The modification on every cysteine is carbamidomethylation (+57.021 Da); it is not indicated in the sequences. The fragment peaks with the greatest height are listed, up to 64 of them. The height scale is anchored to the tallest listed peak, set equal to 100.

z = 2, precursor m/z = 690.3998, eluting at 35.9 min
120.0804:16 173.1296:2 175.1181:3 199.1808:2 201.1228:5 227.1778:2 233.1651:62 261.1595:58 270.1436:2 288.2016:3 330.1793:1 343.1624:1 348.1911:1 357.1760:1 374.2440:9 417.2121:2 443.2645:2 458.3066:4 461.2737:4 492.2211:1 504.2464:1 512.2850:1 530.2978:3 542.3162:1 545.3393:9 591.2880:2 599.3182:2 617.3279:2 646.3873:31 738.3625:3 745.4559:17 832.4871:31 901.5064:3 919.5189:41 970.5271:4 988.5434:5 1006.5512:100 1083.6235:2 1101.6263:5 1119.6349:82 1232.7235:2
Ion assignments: 175.1181 y(1); 288.2016 y(2); 458.3066 y(4); 545.3393 y(5); 646.3873 y(6); 745.4559 y(7); 832.4871 y(8); 919.5189 y(9); 1006.5512 y(10); 1119.6349 y(11); 1232.7235 y(12); 261.1595 b(2); 374.2440 b(3); 461.2737 b(4); 901.5064 y(9)-H2O; 988.5434 y(10)-H2O; 1101.6263 y(11)-H2O; 443.2645 b(4)-H2O; 530.2978 b(5)-H2O; 617.3279 b(6)-H2O; 233.1651 a(2); 173.1296 int(IS-CO); 201.1228 int(IS); 120.0804 immonium F
Proposed sequence: FIISSSVTSGIIR [99%]
Error: +2.2 ppm | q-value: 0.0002 | From protein: 17 kDa phloem lectin Lec17-3 (E5676_scaffold726G00230, A0A5D3B9Y6) | Residues: 65-77 | Observed mass: 1378.785 Da

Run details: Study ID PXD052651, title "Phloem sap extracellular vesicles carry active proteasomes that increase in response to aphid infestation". This one is from Cucumis melo var. momordica. Recorded for this sample: material: phloem sap extracellular vesicles. The enzyme used for digestion was trypsin. Recorded on TripleTOF 5600.